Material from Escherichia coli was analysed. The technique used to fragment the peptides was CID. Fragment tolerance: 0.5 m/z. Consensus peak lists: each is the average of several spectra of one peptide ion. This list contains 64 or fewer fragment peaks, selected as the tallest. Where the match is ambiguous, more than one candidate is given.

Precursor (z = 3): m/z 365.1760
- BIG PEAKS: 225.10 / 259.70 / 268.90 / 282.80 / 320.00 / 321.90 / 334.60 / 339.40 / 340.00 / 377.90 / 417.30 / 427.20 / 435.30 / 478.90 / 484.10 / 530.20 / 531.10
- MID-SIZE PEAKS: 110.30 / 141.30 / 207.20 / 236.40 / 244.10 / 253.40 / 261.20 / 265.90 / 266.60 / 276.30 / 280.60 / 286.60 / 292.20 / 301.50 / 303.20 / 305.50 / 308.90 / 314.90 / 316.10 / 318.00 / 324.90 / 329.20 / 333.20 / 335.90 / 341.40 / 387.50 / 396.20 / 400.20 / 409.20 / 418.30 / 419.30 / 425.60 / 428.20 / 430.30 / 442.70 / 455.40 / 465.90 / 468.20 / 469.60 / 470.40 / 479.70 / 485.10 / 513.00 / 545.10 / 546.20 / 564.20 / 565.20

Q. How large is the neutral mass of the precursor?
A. The neutral mass is 1092.506 Da, from (m/z − 1.00728) × 3.

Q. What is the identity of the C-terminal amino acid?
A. R, arginine.

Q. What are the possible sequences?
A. HSDSHLNQR
ID confidence: 99%

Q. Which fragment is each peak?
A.
225.10 → b2
265.90 → y4^2
282.80 → b5^2
303.20 → y2
339.40 → b6^2
340.00 → b3
377.90 → y6^2
396.20 → b7^2
400.20 → y3-17
417.30 → y3
418.30 → y3+i
427.20 → b4
428.20 → b4+i
435.30 → y7^2
478.90 → y8^2
530.20 → y4
531.10 → y4+i
564.20 → b5
565.20 → b5+i

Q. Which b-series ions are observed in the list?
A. b2, b3, b4, b5, b6 and b7.

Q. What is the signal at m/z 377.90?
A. The peak at m/z 377.90 is the ion y6^2, which here means the last 6 residues (SHLNQR), charge 2+.